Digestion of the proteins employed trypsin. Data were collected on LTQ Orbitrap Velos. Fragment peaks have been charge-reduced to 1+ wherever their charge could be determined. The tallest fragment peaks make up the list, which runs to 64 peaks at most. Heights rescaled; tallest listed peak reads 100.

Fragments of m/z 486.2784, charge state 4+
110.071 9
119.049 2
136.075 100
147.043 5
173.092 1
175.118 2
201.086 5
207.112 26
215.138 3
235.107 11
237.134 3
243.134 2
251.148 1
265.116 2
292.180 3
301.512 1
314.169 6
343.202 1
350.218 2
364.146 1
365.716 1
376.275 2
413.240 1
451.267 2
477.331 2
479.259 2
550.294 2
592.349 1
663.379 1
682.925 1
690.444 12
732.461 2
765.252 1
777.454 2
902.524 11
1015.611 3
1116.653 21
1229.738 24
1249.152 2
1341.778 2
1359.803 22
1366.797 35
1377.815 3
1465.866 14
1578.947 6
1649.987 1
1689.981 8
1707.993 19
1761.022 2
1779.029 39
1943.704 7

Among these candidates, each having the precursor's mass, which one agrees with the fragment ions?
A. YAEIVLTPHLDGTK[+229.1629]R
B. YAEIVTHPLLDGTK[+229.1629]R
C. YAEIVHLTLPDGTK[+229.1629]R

YAEIVHLTLPDGTK[+229.1629]R, candidate C.

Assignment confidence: 99%
Fragment annotation:
| m/z | ion |
|---|---|
| 175.118 | y1 |
| 690.444 | y4 |
| 902.524 | y6 |
| 301.512 | y6+++ |
| 1015.611 | y7 |
| 1116.653 | y8 |
| 1229.738 | y9 |
| 1366.797 | y10 |
| 1465.866 | y11 |
| 1578.947 | y12 |
| 1707.993 | y13 |
| 1779.029 | y14 |
| 235.107 | b2 |
| 364.146 | b3 |
| 1689.981 | y13-H2O |
| 1761.022 | y14-H2O |
| 207.112 | a2 |
| 173.092 | internal AE-CO |
| 201.086 | internal AE |
| 215.138 | internal LT |
| 237.134 | internal VH |
| 243.134 | internal EI |
| 251.148 | internal HL |
| 314.169 | internal AEI |
| 350.218 | internal IVH |
| 413.240 | internal AEIV |
| 451.267 | internal VHLT |
| 479.259 | internal EIVH |
| 110.071 | Imm-H |
| 136.075 | Imm-Y |